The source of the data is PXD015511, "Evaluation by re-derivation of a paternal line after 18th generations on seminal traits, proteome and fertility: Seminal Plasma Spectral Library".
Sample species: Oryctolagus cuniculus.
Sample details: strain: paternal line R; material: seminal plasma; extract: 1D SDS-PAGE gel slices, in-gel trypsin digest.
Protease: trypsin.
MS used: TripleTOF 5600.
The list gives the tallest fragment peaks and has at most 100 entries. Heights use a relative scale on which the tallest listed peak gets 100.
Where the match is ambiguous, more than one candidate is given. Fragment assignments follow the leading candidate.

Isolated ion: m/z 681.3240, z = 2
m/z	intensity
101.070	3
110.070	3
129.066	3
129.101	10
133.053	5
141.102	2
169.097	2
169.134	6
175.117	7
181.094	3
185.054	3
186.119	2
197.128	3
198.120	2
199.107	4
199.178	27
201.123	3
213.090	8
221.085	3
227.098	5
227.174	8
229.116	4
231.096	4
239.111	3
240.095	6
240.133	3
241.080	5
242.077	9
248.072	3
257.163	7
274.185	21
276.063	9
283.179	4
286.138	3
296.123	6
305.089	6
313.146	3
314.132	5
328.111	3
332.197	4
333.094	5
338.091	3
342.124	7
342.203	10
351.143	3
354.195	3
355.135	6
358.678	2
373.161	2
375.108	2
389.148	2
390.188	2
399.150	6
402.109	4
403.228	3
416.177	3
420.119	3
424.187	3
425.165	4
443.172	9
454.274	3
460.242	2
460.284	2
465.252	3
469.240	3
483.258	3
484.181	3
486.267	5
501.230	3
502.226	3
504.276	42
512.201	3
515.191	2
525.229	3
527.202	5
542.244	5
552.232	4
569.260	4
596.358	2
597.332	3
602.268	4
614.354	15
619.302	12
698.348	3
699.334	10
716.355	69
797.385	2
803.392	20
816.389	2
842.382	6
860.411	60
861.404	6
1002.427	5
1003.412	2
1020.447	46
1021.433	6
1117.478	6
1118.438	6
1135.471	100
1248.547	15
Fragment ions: y1 at 175.117 | y2 at 274.185 | y3 at 403.228 | y4 at 504.276 | y5 at 619.302 | y6 at 716.355 | y6 2+ at 358.678 | y7 at 803.392 | y8 at 860.411 | y9 at 1020.447 | y10 at 1135.471 | y11 at 1248.547 | b2 at 227.174 | b3 at 342.203 | b4 at 502.226 | y2-NH3 at 257.163 | y4-H2O at 486.267 | y5-NH3 at 602.268 | y6-H2O at 698.348 | y6-NH3 at 699.334 | y9-H2O at 1002.427 | y9-NH3 at 1003.412 | y10-H2O at 1117.478 | y10-NH3 at 1118.438 | a2 at 199.178 | int. LD-CO at 201.123 | int. LD at 229.116 | int. TE at 231.096 | int. DC[+57.0215] at 276.063 | int. PDT-H2O at 296.123 | int. C[+57.0215]GS at 305.089 | int. PDT at 314.132 | int. LDC[+57.0215] at 389.148 | int. DC[+57.0215]GS at 420.119 | int. PDTE at 443.172 | int. PDTEV at 542.244
Interpretation: ILDC[+57.0215]GSPDTEVR
Assignment confidence: 99%
Formula: C55H92N16O22S
Intensity explained: 69%
Cleavages seen: 11 of 11
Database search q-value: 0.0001
Source protein: Carboxylesterase type B domain-containing protein (G1SIU8)
Measured neutral mass: 1360.633 Da